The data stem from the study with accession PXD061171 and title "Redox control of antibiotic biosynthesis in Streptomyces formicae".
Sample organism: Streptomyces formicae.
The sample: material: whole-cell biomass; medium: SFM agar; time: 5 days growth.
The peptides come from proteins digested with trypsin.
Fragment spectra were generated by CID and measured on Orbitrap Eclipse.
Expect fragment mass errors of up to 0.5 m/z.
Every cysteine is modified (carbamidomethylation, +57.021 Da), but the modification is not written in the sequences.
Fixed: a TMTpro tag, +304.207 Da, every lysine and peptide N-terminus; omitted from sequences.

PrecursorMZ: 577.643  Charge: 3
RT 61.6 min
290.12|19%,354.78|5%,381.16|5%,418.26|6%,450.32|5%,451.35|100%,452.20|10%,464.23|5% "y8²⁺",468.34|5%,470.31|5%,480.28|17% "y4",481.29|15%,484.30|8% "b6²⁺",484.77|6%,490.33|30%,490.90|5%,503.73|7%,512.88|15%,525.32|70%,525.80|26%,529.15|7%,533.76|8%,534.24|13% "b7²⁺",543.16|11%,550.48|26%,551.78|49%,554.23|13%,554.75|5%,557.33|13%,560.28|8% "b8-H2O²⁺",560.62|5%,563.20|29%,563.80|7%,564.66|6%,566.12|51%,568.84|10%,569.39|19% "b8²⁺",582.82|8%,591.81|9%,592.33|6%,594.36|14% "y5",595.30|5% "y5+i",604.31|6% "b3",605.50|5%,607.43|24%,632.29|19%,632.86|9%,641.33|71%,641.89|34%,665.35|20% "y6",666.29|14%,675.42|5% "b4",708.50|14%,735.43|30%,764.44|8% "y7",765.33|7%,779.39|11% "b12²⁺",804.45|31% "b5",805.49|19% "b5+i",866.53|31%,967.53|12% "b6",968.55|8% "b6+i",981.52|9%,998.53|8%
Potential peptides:
1. EGLAEYVANPAHR (0.90)
Modifications: only the fixed ones
Elemental formula: C70[13C]7H120N20[15N]2O23
Matched intensity: 19%
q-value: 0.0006
Protein: Transcriptional regulator, MarR family (KY5_4271c, A0A291QC55)
Position in protein: 82-94
Taxon: Streptomyces formicae
Residues the ladder does not order: E1-L3, P10-H12